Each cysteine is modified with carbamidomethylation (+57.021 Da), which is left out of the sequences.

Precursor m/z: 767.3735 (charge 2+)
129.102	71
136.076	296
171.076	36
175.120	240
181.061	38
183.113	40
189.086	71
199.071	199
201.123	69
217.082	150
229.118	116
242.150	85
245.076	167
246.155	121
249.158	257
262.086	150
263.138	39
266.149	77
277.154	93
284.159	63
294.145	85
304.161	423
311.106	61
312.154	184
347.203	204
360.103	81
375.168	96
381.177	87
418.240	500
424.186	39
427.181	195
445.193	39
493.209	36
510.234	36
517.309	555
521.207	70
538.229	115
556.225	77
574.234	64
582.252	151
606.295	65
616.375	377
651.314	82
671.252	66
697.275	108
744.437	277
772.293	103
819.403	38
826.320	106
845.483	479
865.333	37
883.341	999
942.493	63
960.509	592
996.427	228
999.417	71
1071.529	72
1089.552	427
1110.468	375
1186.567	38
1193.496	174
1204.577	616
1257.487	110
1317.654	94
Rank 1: ESLDEDTQVVATAR
Probability correct: 99%
Close rivals: none
Modifications: none; Elemental formula: C62H104N18O27; Precursor error: +0.4 ppm; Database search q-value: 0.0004; Termini: one end was not made by the enzyme; Residues whose order the peaks leave open: E1-S2
What each peak is: 175.120 [y1], 183.113 [SL-H2O internal], 189.086 [a2], 199.071 [b2-H2O], 201.123 [SL internal], 217.082 [b2], 229.118 [LD internal], 245.076 [DE internal], 246.155 [y2], 312.154 [b3-H2O], 347.203 [y3], 360.103 [DED internal], 418.240 [y4], 427.181 [b4-H2O], 445.193 [b4], 517.309 [y5], 556.225 [b5-H2O], 574.234 [b5], 616.375 [y6], 671.252 [b6-H2O], 744.437 [y7], 772.293 [b7-H2O], 845.483 [y8], 942.493 [y9-H2O], 960.509 [y9], 999.417 [b9-H2O], 1089.552 [y10], 1186.567 [y11-H2O], 1204.577 [y11], 1317.654 [y12]

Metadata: Proteolysis was carried out with trypsin. Ions fragmented via HCD.